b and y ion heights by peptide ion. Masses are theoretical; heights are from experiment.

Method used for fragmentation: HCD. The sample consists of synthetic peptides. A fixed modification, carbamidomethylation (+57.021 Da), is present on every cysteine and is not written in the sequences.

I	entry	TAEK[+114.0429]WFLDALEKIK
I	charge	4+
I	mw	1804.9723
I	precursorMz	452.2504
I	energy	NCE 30
m/z (Th),Intensity,assignment
147.11,13,y1
173.09,56,b2
194.65,1,y3^2+
260.20,11,y2
272.64,5,b4^2+
302.13,8,b3
315.71,10,y5^2+
351.23,18,y6^2+
359.55,3,y9^3+
365.68,4,b5^2+
388.29,16,y3
408.74,28,y7^2+
465.29,56,y8^2+
502.29,2,y11^3+
517.33,51,y4
538.82,48,y9^2+
544.27,8,b4
553.27,2,b8^2+
630.42,37,y5
631.86,12,y10^2+
701.46,48,y6
730.35,8,b5
752.93,3,y11^2+
816.48,100,y7
877.42,4,b6
929.57,20,y8
1076.64,4,y9

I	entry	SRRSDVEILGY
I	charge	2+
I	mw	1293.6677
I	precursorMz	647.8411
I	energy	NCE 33
m/z (Th),Intensity,assignment
182.08,26,y1
239.10,25,y2
244.14,1,b2
301.65,36,b5^2+
351.19,5,b6^2+
352.19,10,y3
400.24,5,b3
415.71,100,b7^2+
465.27,1,y4
472.25,51,b8^2+
528.79,47,b9^2+
557.30,28,b10^2+
602.30,18,b5
693.38,2,y6
701.37,2,b6
830.41,9,b7
943.50,7,b8
1051.54,4,y9
1056.58,4,b9
1113.60,5,b10

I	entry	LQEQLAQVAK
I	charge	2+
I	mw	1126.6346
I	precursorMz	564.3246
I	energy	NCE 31
m/z (Th),Intensity,assignment
147.11,15,y1
218.15,13,y2
242.15,62,b2
317.22,12,y3
371.19,12,b3
445.28,14,y4
507.78,8,y9^2+
516.31,32,y5
612.34,15,b5
629.40,25,y6
683.37,10,b6
757.46,24,y7
811.43,2,b7
886.50,100,y8
910.50,2,b8
981.54,2,b9
1014.56,5,y9

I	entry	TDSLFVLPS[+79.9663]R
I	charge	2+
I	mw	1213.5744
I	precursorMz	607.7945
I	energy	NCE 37
m/z (Th),Intensity,assignment
175.12,31,y1
217.08,100,b2
304.11,79,b3
342.12,3,y2
417.20,12,b4
439.17,7,y3
552.25,12,y4
564.27,6,b5
651.32,13,y5
798.39,12,y6

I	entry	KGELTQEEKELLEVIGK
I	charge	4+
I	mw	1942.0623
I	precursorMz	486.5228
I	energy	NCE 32
m/z (Th),Intensity,assignment
147.11,26,y1
159.11,3,y3^2+
186.12,20,b2
204.13,100,y2
208.65,5,y4^2+
265.15,2,b5^2+
315.17,11,b3
317.22,69,y3
329.71,3,y6^2+
416.29,41,y4
428.25,32,b4
514.82,3,y9^2+
522.27,2,b9^2+
529.30,15,b5
545.33,54,y5
586.79,38,b10^2+
643.34,50,b11^2+
657.36,8,b6
658.41,11,y6
699.88,17,b12^2+
764.40,5,b13^2+
771.50,4,y7
786.40,9,b7
900.54,5,y8
915.44,21,b8
1028.64,1,y9
1043.54,4,b9
1172.58,3,b10

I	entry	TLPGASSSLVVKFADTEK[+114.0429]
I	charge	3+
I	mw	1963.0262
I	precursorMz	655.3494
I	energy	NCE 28
m/z (Th),Intensity,assignment
215.14,23,b2
261.16,33,y1
390.20,4,y2
491.25,12,y3
526.27,1,y8^2+
606.27,5,y4
677.31,4,y5
719.38,1,y12^2+
762.90,4,y13^2+
798.42,22,y14^2+
824.38,9,y6
826.93,12,y15^2+
875.45,100,y16^2+
952.47,10,y7
1051.54,10,y8
1150.61,5,y9
1263.69,1,y10
1350.73,1,y11
1437.76,1,y12

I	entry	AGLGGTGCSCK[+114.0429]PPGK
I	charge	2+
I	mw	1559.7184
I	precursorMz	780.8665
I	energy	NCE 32
m/z (Th),Intensity,assignment
147.11,4,y1
204.13,4,y2
299.17,3,b4
301.19,24,y3
398.24,100,y4
603.27,5,y10^2+
631.78,4,y11^2+
640.38,8,y5
660.30,9,y12^2+
716.84,4,y13^2+
800.41,3,y6
887.44,15,y7
1047.47,6,y8
1104.49,18,y9
1163.49,13,b11
1205.54,7,y10
1260.55,3,b12
1262.56,7,y11
1319.58,8,y12

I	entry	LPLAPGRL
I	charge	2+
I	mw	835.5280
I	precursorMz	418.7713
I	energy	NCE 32
m/z (Th),Intensity,assignment
132.10,2,y1
211.14,42,b2
221.64,5,y4^2+
324.23,4,b3
345.22,2,y3
362.23,38,y7^2+
395.27,4,b4
442.28,67,y4
513.31,100,y5
626.40,75,y6
723.45,24,y7